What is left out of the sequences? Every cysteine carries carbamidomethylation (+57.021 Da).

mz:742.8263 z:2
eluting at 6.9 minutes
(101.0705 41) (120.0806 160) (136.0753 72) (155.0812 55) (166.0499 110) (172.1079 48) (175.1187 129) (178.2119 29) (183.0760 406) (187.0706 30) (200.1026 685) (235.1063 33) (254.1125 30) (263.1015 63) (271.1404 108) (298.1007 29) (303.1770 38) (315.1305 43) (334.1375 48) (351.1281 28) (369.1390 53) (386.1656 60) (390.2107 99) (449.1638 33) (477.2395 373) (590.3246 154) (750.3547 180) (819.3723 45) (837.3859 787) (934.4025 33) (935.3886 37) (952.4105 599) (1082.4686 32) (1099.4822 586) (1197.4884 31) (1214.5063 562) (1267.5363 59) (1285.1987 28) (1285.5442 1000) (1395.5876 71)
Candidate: AQADFDSCISSQR (0.99)
PTMs: only the fixed ones; Formula: C59H93N19O24S; Theoretical neutral mass: 1483.6362 Da; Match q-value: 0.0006; Precursor neutral mass: 1483.638 Da
Peaks accounted for: 101.0705: Imm-Q, 120.0806: Imm-F, 172.1079: a2, 175.1187: y1, 183.0760: b2-NH3, 187.0706: AD internal, 200.1026: b2, 235.1063: DF-CO internal, 254.1125: b3-NH3, 263.1015: DF internal, 271.1404: b3, 303.1770: y2, 315.1305: QAD internal, 334.1375: ADF internal, 369.1390: b4-NH3, 386.1656: b4, 390.2107: y3, 449.1638: ADFD internal, 477.2395: y4, 590.3246: y5, 750.3547: y6, 819.3723: y7-H2O, 837.3859: y7, 934.4025: y8-H2O, 935.3886: y8-NH3, 952.4105: y8, 1099.4822: y9, 1197.4884: y10-NH3, 1214.5063: y10, 1267.5363: y11-H2O, 1285.5442: y11, 1395.5876: y12-H2O

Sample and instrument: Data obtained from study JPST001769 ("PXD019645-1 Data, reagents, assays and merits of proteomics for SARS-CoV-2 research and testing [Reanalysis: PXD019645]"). The sample was digested using trypsin. Acquired on Orbitrap Fusion Lumos.